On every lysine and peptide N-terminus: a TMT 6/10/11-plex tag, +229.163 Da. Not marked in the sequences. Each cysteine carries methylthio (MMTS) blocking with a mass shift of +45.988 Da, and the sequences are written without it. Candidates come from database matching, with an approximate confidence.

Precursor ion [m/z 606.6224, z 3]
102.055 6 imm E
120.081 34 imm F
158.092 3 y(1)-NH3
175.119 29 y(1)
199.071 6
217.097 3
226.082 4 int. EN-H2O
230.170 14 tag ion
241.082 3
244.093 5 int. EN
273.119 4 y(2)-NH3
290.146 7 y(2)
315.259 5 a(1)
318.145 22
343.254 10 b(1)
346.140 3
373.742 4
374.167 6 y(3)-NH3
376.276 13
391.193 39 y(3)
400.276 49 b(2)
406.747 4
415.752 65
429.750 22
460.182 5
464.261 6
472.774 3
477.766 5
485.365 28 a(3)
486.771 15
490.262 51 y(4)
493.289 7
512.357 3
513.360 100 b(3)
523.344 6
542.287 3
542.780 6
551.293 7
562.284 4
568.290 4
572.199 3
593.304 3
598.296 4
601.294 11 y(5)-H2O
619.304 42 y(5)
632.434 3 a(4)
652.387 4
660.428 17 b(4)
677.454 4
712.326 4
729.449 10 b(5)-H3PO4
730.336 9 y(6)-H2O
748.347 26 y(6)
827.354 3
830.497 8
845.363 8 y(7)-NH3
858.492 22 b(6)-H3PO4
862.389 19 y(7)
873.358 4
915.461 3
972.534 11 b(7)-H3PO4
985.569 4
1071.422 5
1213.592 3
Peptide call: IGIFS(ph)ENEEVTDR
Conf.: near certain
Mods: phosphorylation on S5; Theoretical neutral mass: 1816.8447 Da; Matched intensity: 68%; Backbone bonds with an ion: 11 of 12; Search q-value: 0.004; Protein match: Sarcoplasmic/endoplasmic reticulum calcium ATPase 1 (Atp2a1, Q8R429); Neutral mass: 1816.845 Da; Order not fixed by the main ion series: S5-E6

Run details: Material from Mus musculus was analysed. Experimental condition: strain: C57BL/6J; material: quadriceps muscle; extract: TiO2 phosphopeptide enrichment (acetyl-lysine flow-through); sex: male; mixed groups: young, aged, aged + Corylin, pooled reference. Proteins were subjected to digestion with trypsin. Recorded on Orbitrap Fusion Lumos.